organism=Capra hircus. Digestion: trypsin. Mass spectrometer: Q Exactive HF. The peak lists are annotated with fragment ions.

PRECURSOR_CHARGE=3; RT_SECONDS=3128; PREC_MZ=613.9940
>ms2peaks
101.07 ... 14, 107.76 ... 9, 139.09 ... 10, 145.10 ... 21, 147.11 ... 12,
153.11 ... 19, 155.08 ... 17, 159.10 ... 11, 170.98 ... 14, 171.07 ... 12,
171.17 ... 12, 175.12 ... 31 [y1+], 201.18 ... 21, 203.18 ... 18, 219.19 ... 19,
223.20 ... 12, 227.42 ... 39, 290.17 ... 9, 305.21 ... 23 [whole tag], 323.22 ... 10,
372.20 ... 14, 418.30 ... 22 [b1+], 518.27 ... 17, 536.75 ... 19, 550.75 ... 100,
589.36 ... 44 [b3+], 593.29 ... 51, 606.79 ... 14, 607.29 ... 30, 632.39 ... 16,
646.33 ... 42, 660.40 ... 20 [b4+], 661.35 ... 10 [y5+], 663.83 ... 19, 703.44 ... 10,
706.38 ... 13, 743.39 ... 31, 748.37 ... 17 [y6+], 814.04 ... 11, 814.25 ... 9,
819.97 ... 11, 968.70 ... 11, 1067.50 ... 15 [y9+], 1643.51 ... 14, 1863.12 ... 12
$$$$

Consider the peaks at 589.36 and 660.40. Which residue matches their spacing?
Here the gap is 71.04, a match for alanine (A) with its residue mass of 71.04.

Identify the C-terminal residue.
Arginine, written R.

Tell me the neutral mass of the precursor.
In daltons, 1838.960, from (m/z − 1.00728) × 3.

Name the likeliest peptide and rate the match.
(itraq8)-LGNALGDFSC(cam)VNLR 99%

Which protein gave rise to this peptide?
F-box/WD repeat-containing protein 8 (FBXW8, A0A452FDW9), residues 429 to 442.

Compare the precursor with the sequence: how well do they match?
Error in ppm: -0.8 (calculated m/z 613.9945).

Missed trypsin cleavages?
No.